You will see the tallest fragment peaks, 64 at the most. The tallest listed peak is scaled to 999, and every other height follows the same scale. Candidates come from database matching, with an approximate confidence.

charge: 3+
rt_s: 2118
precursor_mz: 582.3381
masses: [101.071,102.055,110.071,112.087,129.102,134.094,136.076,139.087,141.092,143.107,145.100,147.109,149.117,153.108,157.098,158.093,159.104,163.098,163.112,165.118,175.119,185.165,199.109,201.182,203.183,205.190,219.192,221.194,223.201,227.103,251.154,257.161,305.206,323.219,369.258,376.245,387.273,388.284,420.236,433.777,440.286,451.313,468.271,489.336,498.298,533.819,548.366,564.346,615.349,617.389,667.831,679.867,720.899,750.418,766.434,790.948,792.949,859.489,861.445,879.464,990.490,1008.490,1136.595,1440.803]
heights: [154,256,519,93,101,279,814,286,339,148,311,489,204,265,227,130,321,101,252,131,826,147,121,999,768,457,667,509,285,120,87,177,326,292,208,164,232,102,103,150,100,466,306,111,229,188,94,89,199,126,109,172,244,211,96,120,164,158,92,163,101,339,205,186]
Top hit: (itraq8)-K(itraq8)EEAYELVR [99%]
Mods: an iTRAQ 8-plex tag on the N-terminus and an iTRAQ 8-plex tag on K1 | Molecular formula: C64[13C]14H129N19[15N]2O23 | Calculated monoisotopic mass: 1743.9981 Da | Error: -3.2 ppm | Intensity explained: 28% | Bonds covered: 7 of 8 | Measured neutral mass: 1743.992 Da
Fragment matches: 102.06 imm E | 112.09 imm R-NH3 | 136.08 imm Y | 158.09 y1-NH3 | 175.12 y1 | 257.16 y2-NH3 | 369.26 b1++ | 387.27 y3 | 433.78 b2++ | 498.30 b3++ | 533.82 b4++ | 615.35 b5++ | 679.87 b6++ | 750.42 y6 | 861.45 y7-H2O | 879.46 y7 | 990.49 y8-H2O | 1008.49 y8

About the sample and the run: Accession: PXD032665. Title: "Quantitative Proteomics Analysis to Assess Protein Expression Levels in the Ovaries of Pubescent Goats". The sample under study is from Capra hircus. The sample: strain: Anhui white goat; material: ovary; itraq mix: prepubertal and pubertal ovaries. Proteins were cut into peptides with trypsin. Tandem mass spectra were obtained on Q Exactive HF.